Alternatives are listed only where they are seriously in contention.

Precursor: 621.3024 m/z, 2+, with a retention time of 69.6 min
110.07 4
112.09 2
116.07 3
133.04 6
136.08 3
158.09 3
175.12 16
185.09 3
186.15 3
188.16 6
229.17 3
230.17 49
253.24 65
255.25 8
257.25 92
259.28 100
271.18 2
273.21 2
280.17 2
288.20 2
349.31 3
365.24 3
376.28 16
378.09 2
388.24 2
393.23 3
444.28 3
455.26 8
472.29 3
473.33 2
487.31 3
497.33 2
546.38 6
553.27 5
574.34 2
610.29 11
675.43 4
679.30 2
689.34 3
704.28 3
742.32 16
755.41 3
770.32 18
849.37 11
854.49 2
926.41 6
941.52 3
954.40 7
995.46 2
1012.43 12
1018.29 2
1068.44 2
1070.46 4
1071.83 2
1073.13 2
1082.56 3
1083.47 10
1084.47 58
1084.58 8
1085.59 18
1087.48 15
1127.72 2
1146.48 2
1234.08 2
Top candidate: (tmt)-YC(cam)GC(cam)PSLR
Certainty: 90%
Alternative assignments: nothing close
Molecular formula: C49[13C]4H85N14[15N]O15S2
Error: +0.6 ppm
Bonds covered: 6 of 7
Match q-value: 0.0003
Protein match: Uncharacterized protein (MGAL_10B048467, A0A8B6ECD0)
Protein positions: 722-729
Species: Mytilus galloprovincialis
Residues whose order the peaks leave open: P5-S6
Peak labels: 112.09: immonium R-NH3, 133.04: immonium C(cam), 136.08: immonium Y, 158.09: y1-NH3, 175.12: y1, 230.17: cleaved tag, 271.18: y2-NH3, 288.20: y2, 365.24: a1, 393.23: b1, 455.26: y4-NH3, 472.29: y4, 553.27: b2, 610.29: b3, 689.34: y6, 742.32: a4, 770.32: b4, 849.37: y7, 926.41: a6, 954.40: b6

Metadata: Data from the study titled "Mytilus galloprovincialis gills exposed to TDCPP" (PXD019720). The sample was obtained from Mytilus galloprovincialis. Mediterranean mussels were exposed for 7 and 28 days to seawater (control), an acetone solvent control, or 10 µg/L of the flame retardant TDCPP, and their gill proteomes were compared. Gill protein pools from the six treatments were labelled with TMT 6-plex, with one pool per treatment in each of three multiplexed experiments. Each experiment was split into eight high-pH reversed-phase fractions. Experimental condition: run type: fraction series; material: gills; mixed conditions: control, solvent control (acetone) and TDCPP 10 µg/L at 7 and 28 days; extract: high pH reversed-phase peptide fraction; fraction: fraction 4. Peptides were produced with trypsin as the protease. The mass spectrometer used for acquisition was LTQ Orbitrap Elite.